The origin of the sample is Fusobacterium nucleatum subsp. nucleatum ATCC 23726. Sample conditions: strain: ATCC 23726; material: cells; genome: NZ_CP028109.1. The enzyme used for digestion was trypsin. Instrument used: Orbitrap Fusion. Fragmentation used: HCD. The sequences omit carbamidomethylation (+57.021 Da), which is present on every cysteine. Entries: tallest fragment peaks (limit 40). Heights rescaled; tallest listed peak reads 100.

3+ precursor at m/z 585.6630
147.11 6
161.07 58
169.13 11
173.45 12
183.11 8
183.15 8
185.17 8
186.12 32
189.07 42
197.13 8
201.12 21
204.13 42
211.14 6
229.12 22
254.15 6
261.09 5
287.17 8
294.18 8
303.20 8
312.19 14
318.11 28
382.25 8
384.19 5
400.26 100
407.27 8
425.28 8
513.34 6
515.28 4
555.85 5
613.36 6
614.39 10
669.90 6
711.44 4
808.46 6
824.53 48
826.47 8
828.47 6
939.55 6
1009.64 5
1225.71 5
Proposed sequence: GMEVIDTGKPITIPVGK [high, 99%]
Mods: none | Intensity explained: 88% | Cleavages seen: 13 of 16 | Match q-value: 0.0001 | Protein's organism: Fusobacterium nucleatum | Observed mass: 1753.967 Da | Order not fixed by the main ion series: G1-M2, G8-K9, P10-I11
Marked peaks:
147.11 6 y1
161.07 58 a2
169.13 11 int(PV-CO)
173.45 12 n/a
183.11 8 n/a
183.15 8 int(PI-CO)
185.17 8 n/a
186.12 32 y2-H2O
189.07 42 b2
197.13 8 int(PV)
201.12 21 int(EV-CO)
204.13 42 y2
211.14 6 int(PI)
229.12 22 int(EV)
254.15 6 int(PVG)
261.09 5 int(ME)
287.17 8 int(TGK)
294.18 8 int(PIT-H2O)
303.20 8 y3
312.19 14 int(PIT)
318.11 28 b3
382.25 8 y4-H2O
384.19 5 n/a
400.26 100 y4
407.27 8 n/a
425.28 8 int(PITI)
513.34 6 y5
515.28 4 n/a
555.85 5 y11 2+
613.36 6 y12 2+
614.39 10 y6
669.90 6 y13 2+
711.44 4 n/a
808.46 6 n/a
824.53 48 y8
826.47 8 n/a
828.47 6 n/a
939.55 6 n/a
1009.64 5 y10
1225.71 5 y12